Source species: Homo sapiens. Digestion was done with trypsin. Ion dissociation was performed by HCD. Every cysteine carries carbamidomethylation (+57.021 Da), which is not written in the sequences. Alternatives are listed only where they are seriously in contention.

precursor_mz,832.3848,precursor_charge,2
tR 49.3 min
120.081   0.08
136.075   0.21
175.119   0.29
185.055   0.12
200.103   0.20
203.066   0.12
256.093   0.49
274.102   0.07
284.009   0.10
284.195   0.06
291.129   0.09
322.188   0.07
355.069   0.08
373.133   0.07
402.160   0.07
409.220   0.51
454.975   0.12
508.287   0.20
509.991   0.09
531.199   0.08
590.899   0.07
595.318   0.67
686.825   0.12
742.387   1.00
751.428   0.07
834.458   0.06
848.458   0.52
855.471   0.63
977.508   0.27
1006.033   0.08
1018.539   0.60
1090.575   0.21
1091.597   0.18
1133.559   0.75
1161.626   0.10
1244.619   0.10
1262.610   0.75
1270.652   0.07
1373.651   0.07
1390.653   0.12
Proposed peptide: DSAQEDYLFSVSFR
Probability: 0.99
Next best: -
Chemical formula: C74H106N18O26 | Theoretical neutral mass: 1662.7526 Da | Matched intensity: 76% | Cleavages seen: 12 of 13 | Order not shown by the fragments: D1-S2
Marked peaks:
| m/z | ion |
|---|---|
| 175.119 | y1 |
| 322.188 | y2 |
| 409.220 | y3 |
| 508.287 | y4 |
| 595.318 | y5 |
| 742.387 | y6 |
| 855.471 | y7 |
| 1018.539 | y8 |
| 1133.559 | y9 |
| 1262.610 | y10 |
| 1390.653 | y11 |
| 203.066 | b2 |
| 274.102 | b3 |
| 402.160 | b4 |
| 531.199 | b5 |
| 1373.651 | y11-NH3 |
| 686.825 | y11-H2O^2 |
| 185.055 | b2-H2O |
| 256.093 | b3-H2O |
| 200.103 | int AQ |
| 373.133 | int QED |
| 120.081 | immonium F |
| 136.075 | immonium Y |